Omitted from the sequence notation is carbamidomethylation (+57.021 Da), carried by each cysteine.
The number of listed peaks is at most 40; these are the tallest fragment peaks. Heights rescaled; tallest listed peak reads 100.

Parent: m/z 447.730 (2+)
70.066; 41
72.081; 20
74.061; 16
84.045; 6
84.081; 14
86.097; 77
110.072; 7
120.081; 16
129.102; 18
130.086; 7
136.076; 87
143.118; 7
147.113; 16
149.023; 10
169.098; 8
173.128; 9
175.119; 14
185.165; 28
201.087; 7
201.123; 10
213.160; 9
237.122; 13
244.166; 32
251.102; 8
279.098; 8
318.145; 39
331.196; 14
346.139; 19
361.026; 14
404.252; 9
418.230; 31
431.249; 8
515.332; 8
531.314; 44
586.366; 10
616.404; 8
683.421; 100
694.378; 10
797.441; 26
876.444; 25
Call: [Acetyl]-GTYLSSPK (0.99)
Monoisotopic mass: 893.4494 Da
Backbone bonds with an ion: 6 of 7
Residues whose order the peaks leave open: G1-T2
Fragment matches:
70.066; 41 [Imm-P]
72.081; 20 [n/a]
74.061; 16 [Imm-T]
84.045; 6 [n/a]
84.081; 14 [Imm-K-NH3]
86.097; 77 [Imm-L/I]
110.072; 7 [n/a]
120.081; 16 [n/a]
129.102; 18 [y1-H2O]
130.086; 7 [y1-NH3]
136.076; 87 [Imm-Y]
143.118; 7 [n/a]
147.113; 16 [y1]
149.023; 10 [n/a]
169.098; 8 [n/a]
173.128; 9 [int. LS-CO]
175.119; 14 [n/a]
185.165; 28 [n/a]
201.087; 7 [b2]
201.123; 10 [int. LS]
213.160; 9 [n/a]
237.122; 13 [n/a]
244.166; 32 [y2]
251.102; 8 [n/a]
279.098; 8 [n/a]
318.145; 39 [n/a]
331.196; 14 [y3]
346.139; 19 [b3-H2O]
361.026; 14 [n/a]
404.252; 9 [n/a]
418.230; 31 [y4]
431.249; 8 [n/a]
515.332; 8 [n/a]
531.314; 44 [y5]
586.366; 10 [n/a]
616.404; 8 [n/a]
683.421; 100 [n/a]
694.378; 10 [y6]
797.441; 26 [n/a]
876.444; 25 [n/a]

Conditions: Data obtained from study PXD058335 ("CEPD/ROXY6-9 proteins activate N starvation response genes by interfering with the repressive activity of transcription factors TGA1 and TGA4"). The sample derives from Arabidopsis thaliana. Sample conditions: strain: Col-0; material: root; treatment: biotin 150 µM, 1 h; extract: streptavidin pull-down of biotinylated proteins. Digestion enzyme: trypsin. Acquisition instrument: Q Exactive HF. Fragment peaks have been charge-reduced to 1+ wherever their charge could be determined.